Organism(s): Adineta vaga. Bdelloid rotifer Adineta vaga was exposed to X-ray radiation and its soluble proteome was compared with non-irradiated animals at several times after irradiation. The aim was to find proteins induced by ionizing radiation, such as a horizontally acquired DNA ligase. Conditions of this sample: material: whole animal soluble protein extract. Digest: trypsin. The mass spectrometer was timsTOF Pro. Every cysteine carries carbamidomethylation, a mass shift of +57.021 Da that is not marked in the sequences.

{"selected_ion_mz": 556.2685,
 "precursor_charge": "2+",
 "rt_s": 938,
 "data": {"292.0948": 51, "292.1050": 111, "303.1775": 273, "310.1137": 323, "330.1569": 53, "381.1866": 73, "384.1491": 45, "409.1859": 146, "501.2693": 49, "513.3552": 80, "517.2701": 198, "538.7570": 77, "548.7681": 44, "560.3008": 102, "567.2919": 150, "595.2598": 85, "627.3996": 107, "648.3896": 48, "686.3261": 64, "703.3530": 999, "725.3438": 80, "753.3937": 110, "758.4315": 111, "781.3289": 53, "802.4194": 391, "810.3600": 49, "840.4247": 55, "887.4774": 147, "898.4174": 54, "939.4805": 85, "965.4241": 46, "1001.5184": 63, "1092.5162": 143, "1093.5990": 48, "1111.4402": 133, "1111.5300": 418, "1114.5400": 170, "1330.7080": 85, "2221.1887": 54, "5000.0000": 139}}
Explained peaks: y(2) (303.1775); y(4) (517.2701); y(5) (703.3530); y(6) (802.4194); y(7) (939.4805); b(3) (310.1137); b(4) (409.1859); b(5) (595.2598); y(5)-NH3 (686.3261); b(3)-H2O (292.1050); a(4) (381.1866); precursor (1111.5300)
Interpretation: GDHVWVDQR
Conf.: firm
PTMs: none | Theoretical neutral mass: 1110.5207 Da | Bond coverage: 5 of 8 | Stretches of unproven order: G1-D2, V6-D7, Q8-R9